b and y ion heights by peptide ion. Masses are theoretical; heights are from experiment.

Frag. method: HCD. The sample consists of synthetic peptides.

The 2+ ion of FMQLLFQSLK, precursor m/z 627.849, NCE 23
	147.113=14 y1
	260.197=7 y2
	279.116=41 b2
	347.229=22 y3
	407.175=64 b3
	475.287=21 y4
	488.795=55 y8(2+)
	520.259=30 b4
	554.315=28 y9(2+)
	622.356=75 y5
	633.343=26 b5
	735.440=68 y6
	780.411=10 b6
	848.524=75 y7
	908.470=9 b7
	976.583=100 y8
	995.502=4 b8
	1107.623=6 y9
	1108.586=4 b9

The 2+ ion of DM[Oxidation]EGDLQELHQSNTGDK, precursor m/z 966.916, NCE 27
	147.113=14 y1
	262.140=8 y2
	263.070=31 b2
	319.161=23 y3
	392.112=14 b3
	420.209=22 y4
	449.134=11 b4
	534.252=17 y5
	564.161=45 b5
	621.284=56 y6
	628.797=5 y11(2+)
	677.245=22 b6
	685.339=33 y12(2+)
	742.852=11 y13(2+)
	749.342=58 y7
	771.363=47 y14(2+)
	805.303=14 b7
	807.839=3 b14(2+)
	835.884=45 y15(2+)
	886.401=100 y8
	893.863=11 b16(2+)
	909.402=64 y16(2+)
	934.346=23 b8
	999.485=53 y9
	1047.430=17 b9
	1128.528=53 y10
	1184.489=28 b10
	1256.587=41 y11
	1312.547=19 b11
	1369.671=33 y12
	1399.579=6 b12
	1484.698=6 y13
	1513.622=8 b13
	1541.719=17 y14
	1614.670=3 b14
	1670.762=8 y15
	1786.719=8 b16

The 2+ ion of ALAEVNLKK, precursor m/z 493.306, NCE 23
	147.113=6 y1
	185.128=37 b2
	256.166=8 b3
	275.208=3 y2
	365.727=1 y6(2+)
	385.208=5 b4
	401.245=35 y7(2+)
	457.787=20 y8(2+)
	502.335=7 y4
	601.403=12 y5
	711.404=3 b7
	730.446=24 y6
	801.483=100 y7
	839.499=2 b8
	914.567=2 y8

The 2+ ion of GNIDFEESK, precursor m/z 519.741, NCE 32
	147.113=7 y1
	172.072=69 b2
	234.145=35 y2
	285.156=4 b3
	363.187=17 y3
	492.230=20 y4
	639.298=66 y5
	754.325=100 y6
	867.409=36 y7

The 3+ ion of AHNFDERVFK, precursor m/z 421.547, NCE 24
	147.113=8 y1
	209.103=36 b2
	275.179=3 y4(2+)
	294.181=3 y2
	323.146=5 b3
	339.700=100 y5(2+)
	397.214=1 y6(2+)
	435.696=5 b7(2+)
	470.215=1 b4
	470.748=7 y7(2+)
	485.230=7 b8(2+)
	527.769=30 y8(2+)
	558.765=5 b9(2+)
	585.242=17 b5
	596.299=4 y9(2+)
	678.393=1 y5
	793.420=3 y6